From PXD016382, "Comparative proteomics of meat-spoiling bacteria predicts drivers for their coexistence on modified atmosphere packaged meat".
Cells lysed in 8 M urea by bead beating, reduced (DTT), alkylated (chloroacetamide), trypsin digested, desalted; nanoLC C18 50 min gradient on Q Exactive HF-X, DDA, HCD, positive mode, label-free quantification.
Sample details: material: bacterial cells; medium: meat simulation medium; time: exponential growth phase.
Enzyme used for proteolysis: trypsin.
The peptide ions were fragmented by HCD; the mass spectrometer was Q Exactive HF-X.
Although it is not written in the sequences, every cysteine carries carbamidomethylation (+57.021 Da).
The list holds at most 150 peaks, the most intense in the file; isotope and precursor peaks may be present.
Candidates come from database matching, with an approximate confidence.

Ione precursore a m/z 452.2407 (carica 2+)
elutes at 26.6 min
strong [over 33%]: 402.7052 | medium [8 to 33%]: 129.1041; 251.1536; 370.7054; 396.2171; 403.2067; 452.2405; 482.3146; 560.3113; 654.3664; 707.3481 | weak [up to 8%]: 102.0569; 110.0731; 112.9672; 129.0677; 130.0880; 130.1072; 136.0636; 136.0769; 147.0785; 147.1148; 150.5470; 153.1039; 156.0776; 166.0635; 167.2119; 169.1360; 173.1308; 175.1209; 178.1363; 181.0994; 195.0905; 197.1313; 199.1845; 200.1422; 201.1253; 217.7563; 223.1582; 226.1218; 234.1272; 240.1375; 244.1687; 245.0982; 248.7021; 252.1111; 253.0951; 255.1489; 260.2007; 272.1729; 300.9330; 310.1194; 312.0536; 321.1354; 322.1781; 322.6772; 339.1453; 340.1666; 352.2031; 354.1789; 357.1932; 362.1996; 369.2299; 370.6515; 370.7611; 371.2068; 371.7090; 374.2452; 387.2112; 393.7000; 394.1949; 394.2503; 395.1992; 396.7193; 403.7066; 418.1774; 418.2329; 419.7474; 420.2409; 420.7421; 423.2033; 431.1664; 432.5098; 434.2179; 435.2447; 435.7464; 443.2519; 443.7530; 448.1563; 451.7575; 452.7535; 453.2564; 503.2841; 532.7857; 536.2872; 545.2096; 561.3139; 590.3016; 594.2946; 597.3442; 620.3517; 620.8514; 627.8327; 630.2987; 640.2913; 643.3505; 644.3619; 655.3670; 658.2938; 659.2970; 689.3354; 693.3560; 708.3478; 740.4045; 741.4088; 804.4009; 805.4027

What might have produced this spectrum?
{"VPM(ox)GENLK": 0.99}

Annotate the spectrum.
147.11 is y(1)+, 260.20 is y(2)+, 374.25 is y(3)+, 503.28 is y(4)+, 560.31 is y(5)+, 707.35 is y(6)+, 354.18 is y(6)++, 804.40 is y(7)+, 402.71 is y(7)++, 197.13 is b(2)+, 129.10 is y(1)-H2O+, 130.09 is y(1)-NH3+, 643.35 is y(6)-CH4SO+, 689.34 is y(6)-H2O+, 322.18 is y(6)-CH4SO++, 740.40 is y(7)-CH4SO+, 370.71 is y(7)-CH4SO++, 393.70 is y(7)-H2O++, 394.19 is y(7)-NH3++, 169.14 is a(2)+, 420.24 is prec-CH4SO++, 452.24 is prec++, 245.10 is int. PM(ox), 431.17 is int. PM(ox)GE, 448.16 is int. M(ox)GEN, 545.21 is int. PM(ox)GEN, 658.29 is int. PM(ox)GENL, 102.06 is imm. E, 130.11 is y(1)-H2O+ isotope, 322.68 is y(6)-CH4SO++ isotope, 371.21 is y(7)-CH4SO++ isotope, 371.71 is y(7)-CH4SO++ 2nd isotope, 403.21 is y(7)++ isotope, 403.71 is y(7)++ 2nd isotope, 420.74 is prec-CH4SO++ isotope, 561.31 is y(5)+ isotope, 659.30 is int. PM(ox)GENL isotope, 708.35 is y(6)+ isotope, 741.41 is y(7)-CH4SO+ isotope, 805.40 is y(7)+ isotope
Another precursor seems to contribute: IHGDIPPR, 2+, precursor 452.76. Ions: 175.12 is y(1)+, 251.15 is b(2)+, 272.17 is y(2)+, 369.23 is y(3)+, 423.20 is b(4)+, 482.31 is y(4)+, 536.29 is b(5)+, 597.34 is y(5)+, 654.37 is y(6)+